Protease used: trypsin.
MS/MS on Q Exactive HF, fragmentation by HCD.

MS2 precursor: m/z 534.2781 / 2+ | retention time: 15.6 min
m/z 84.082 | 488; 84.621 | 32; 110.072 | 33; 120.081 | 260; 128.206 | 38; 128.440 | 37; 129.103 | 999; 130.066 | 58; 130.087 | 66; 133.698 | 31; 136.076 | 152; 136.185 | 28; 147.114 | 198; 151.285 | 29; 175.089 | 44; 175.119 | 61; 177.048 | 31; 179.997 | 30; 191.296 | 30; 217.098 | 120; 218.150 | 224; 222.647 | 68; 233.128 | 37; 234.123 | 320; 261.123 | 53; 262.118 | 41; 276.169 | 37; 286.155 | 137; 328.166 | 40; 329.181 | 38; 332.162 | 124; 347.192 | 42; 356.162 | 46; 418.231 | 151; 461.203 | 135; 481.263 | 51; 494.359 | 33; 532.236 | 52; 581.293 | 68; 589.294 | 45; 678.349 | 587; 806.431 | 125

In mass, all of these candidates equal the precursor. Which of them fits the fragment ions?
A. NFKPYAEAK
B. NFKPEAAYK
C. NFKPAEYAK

A, NFKPYAEAK. The b and y ions that match come to 8 for A, 5 for B and 6 for C.

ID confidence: strong, 90%
Ions assigned:
y1-H2O	129.103
y6	678.349
imm. K-NH3	84.082
a2	234.123
imm. F	120.081
y2	218.150
y1	147.114
imm. Y	136.076
y4	418.231
internal PYAE	461.203
y7	806.431
internal PYA	332.162
y5	581.293
y1-NH3	130.087
internal PY	261.123
y3	347.192
b2	262.118
y3-H2O	329.181
internal PY-CO	233.128
internal FK	276.169